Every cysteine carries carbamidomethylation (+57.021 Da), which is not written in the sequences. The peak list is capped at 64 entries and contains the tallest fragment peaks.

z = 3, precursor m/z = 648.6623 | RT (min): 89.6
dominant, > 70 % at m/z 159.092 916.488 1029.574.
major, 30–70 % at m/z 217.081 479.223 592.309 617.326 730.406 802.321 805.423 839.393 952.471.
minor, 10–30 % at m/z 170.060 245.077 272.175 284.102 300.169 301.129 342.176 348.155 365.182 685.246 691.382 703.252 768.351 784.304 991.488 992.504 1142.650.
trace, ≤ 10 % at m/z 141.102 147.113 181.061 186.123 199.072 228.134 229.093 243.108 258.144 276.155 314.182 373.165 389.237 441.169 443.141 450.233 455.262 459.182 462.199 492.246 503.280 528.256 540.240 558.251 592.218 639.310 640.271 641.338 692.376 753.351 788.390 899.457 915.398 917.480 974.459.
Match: DESEGGQVIIWLNNIEK
Certainty: firm, 99%
Other possibilities: none
Formula: C85H134N22O30; Monoisotopic mass: 1942.9636 Da; Precursor mass error: +0.7 ppm; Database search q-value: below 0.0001; Source protein: UDP-glucose:glycoprotein glucosyltransferase (SMACR_03536, A0A8S9A3Y6); Species: Sordaria macrospora; Observed mass: 1942.965 Da
Peak identities: 147.113 y1 | 276.155 y2 | 389.237 y3 | 503.280 y4 | 617.326 y5 | 730.406 y6 | 916.488 y7 | 1029.574 y8 | 1142.650 y9 | 245.077 b2 | 703.252 b7 | 802.321 b8 | 915.398 b9 | 258.144 y2-H2O | 899.457 y7-NH3 | 450.233 y7-NH3 2+ | 443.141 b4-H2O | 685.246 b7-H2O | 784.304 b8-H2O | 217.081 a2 | 228.134 QV internal | 229.093 NN internal | 243.108 GGQ internal | 272.175 IW-CO internal | 300.169 IW internal | 342.176 LNN internal | 455.262 LNNI internal | 528.256 WLNN internal | 159.092 immonium W

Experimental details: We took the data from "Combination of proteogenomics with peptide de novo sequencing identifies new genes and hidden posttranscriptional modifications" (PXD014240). The biological material was derived from Sordaria macrospora. Protein digestion was performed with trypsin.